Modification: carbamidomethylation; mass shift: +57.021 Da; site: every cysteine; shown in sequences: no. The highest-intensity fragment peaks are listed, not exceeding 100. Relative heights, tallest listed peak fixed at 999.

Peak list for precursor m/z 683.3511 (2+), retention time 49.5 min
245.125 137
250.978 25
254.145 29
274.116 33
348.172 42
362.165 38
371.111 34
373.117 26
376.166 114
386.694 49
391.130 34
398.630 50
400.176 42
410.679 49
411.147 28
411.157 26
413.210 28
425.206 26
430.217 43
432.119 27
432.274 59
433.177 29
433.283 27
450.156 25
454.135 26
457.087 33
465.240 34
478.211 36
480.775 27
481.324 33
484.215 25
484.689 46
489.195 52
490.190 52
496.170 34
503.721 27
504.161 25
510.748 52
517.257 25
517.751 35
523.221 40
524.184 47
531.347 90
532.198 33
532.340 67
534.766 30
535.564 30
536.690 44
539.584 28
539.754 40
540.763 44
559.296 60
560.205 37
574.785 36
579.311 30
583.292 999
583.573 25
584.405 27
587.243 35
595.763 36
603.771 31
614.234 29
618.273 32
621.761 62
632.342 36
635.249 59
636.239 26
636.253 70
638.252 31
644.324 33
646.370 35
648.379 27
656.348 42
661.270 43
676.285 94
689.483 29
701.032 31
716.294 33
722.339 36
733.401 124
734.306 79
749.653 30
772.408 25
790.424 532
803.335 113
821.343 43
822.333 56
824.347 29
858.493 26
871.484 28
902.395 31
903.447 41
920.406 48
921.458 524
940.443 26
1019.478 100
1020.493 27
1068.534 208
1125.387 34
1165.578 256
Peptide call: SIPFMGSDVSVVK
Estimated confidence: 0.99
Next best: none
Modifications: none
Molecular formula: C61H100N14O19S
Cleavages seen: 8 of 12
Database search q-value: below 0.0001
Precursor neutral mass: 1364.688 Da
Peptide ends: one end was not made by the enzyme
Assignments: 245.125 int PF, 376.166 int PFM, 432.274 y4, 531.347 y5, 534.766 y10++, 574.785 y11-NH3++, 583.292 y11++, 646.370 y6, 733.401 y7, 772.408 y8-H2O, 790.424 y8, 903.447 y9-H2O, 921.458 y9, 1068.534 y10, 1165.578 y11

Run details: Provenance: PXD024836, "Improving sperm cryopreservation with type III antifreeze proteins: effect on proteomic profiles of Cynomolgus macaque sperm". Digestion enzyme: trypsin. The data come from timsTOF Pro.